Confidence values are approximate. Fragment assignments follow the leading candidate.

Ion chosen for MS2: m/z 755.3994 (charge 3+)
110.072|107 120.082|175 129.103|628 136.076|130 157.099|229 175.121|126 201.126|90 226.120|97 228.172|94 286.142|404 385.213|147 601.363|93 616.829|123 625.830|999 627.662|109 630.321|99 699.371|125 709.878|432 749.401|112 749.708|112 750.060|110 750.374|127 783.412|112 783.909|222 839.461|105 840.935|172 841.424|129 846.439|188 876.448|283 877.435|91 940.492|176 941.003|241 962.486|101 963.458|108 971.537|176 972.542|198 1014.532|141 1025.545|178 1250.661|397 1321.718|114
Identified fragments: 175.121 = y1 +R, 601.363 = y5, 1025.545 = y9, 1250.661 = y12 +PGA, 625.830 = y12^2, 709.878 = y14^2 +PA, 783.412 = y15^2 +F, 840.935 = y16^2 +D, 876.448 = y17^2 +A, 940.492 = y18^2 +K, 157.099 = b2 +GV, 286.142 = b3 +E, 385.213 = b4 +V, 699.371 = b7 +KAD, 846.439 = b8 +F, 1014.532 = b10 +PA, 616.829 = y12-18^2, 129.103 = a2, 749.401 = precursor-18^3, 226.120 = internal-APG, 228.172 = internal-VK, 110.072 = imm(H), 120.082 = imm(F)
Candidate peptides:
  GVEVKADFPAPGAGEHTAEILR (99%)
Mods: none; Molecular formula: C100H158N28O32; Theoretical neutral mass: 2263.1597 Da; Precursor mass error: +7.4 ppm; Explained intensity: 71%; Measured neutral mass: 2263.176 Da; Cleavage: one end was not made by the enzyme; Order not fixed by the main ion series: G1-V2, P9-A10, P11-A13, G14-T17, A18-L21

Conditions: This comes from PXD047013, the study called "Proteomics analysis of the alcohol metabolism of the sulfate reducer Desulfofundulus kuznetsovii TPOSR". Source organism: Desulfofundulus sp. TPOSR. Sample conditions: strain: TPOSR (DSM 110707); genome: GCF_011393055.1; material: cells; treatment: methanol (20 mM) as electron donor; time: mid-exponential phase. Digestion protease: trypsin. How were the spectra acquired? On Orbitrap Exploris 480, using HCD.